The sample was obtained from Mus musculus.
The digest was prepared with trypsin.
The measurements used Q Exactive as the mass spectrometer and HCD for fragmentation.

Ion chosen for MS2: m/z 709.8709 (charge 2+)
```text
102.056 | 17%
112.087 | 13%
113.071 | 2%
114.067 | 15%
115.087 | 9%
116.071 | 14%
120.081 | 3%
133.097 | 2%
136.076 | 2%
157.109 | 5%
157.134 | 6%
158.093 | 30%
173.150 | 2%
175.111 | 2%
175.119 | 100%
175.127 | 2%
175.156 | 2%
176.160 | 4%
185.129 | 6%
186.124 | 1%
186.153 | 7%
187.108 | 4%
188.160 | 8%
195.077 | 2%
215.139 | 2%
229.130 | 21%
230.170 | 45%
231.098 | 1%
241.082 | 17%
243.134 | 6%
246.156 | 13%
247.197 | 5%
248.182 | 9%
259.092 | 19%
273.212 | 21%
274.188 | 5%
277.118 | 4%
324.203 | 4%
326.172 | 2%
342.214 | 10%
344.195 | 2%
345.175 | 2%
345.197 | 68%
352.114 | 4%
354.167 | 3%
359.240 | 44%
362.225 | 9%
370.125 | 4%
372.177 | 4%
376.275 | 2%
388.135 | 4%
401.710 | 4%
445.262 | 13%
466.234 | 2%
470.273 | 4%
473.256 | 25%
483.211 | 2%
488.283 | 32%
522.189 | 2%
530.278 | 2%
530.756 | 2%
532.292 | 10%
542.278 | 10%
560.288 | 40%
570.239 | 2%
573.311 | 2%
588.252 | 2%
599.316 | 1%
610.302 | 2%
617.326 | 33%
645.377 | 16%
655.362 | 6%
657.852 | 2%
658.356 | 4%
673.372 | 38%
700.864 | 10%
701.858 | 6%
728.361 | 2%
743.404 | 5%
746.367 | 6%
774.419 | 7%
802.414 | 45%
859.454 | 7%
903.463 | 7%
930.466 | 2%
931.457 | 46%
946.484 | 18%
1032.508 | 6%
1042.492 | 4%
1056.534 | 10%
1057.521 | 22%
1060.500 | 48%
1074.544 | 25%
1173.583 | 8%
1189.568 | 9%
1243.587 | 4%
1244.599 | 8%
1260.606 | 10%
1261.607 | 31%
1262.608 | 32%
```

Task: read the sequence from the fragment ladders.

The neutral mass of the precursor (m/z 709.8709, 2+) is 1417.727 Da.

y ions in order from the C-terminus, measured from water plus a proton (19.018):
y1 175.119: +156.101 = R
y2 246.156: +71.037 = A
y3 359.240: +113.084 = L/I
y4 488.283: +129.043 = E
y5 617.326: +129.043 = E
y6 746.367: +129.041 = perhaps E
y7 859.454: +113.087 = L/I
y8 946.484: +87.030 = S
y9 1074.544: +128.060 = Q
Intact peptide (MH+) less the final y ion: 344.19 = D with the terminal +229.16

The b ions, taken from the N-terminus, build up from a proton (1.007):
b1 345.197: +344.190 = D with the terminal +229.16
b2 473.256: +128.059 = Q
b3 560.288: +87.032 = S
b4 673.372: +113.084 = L/I
b5 802.414: +129.042 = perhaps E
b6 931.457: +129.043 = E
b7 1060.500: +129.043 = E
b8 1173.583: +113.083 = L/I
Subtract the last b ion from the whole peptide (MH+, less water): 227.14 = possibly A + R, or L/I + N, or Q + V (order not shown)

Combined: [+229.1629]-DQSL(129.042 Da)EELAR. These steps give only the mass of each gap. Each L may be isoleucine.

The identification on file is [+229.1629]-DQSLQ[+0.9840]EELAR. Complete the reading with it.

129.042 = Q[+0.9840] (calculated 129.043)
Calculated mass 1417.725 Da; observed 1417.727 Da.

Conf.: 99%
Annotated peaks: {"immonium E": 102.056, "immonium R-NH3": 112.087, "y1-H2O": 157.109, "internal-LA-CO": 157.134, "y1-NH3": 158.093, "y1": 175.119, "internal-LA": 185.129, "internal-LQ[+0.9840]-CO": 215.139, "y2-NH3": 229.130, "intact tag": 230.170, "internal-Q[+0.9840]E-CO": 231.098, "internal-Q[+0.9840]E-H2O": 241.082, "internal-LQ[+0.9840]": 243.134, "y2": 246.156, "internal-Q[+0.9840]E": 259.092, "y3-NH3": 342.214, "b1": 345.197, "internal-LQ[+0.9840]E-H2O": 354.167, "y3": 359.240, "internal-Q[+0.9840]EE-H2O": 370.125, "internal-LQ[+0.9840]E": 372.177, "internal-Q[+0.9840]EE": 388.135, "a2": 445.262, "y4-H2O": 470.273, "b2": 473.256, "y4": 488.283, "a3": 532.292, "b3-H2O": 542.278, "b3": 560.288, "y5-H2O": 599.316, "y5": 617.326, "a4": 645.377, "b4-H2O": 655.362, "b4": 673.372, "parent-H2O++": 700.864, "y6-H2O": 728.361, "y6": 746.367, "a5": 774.419, "b5": 802.414, "y7": 859.454, "a6": 903.463, "b6": 931.457, "y8": 946.484, "a7": 1032.508, "b7-H2O": 1042.492, "y9-H2O": 1056.534, "y9-NH3": 1057.521, "b7": 1060.500, "y9": 1074.544, "b8": 1173.583}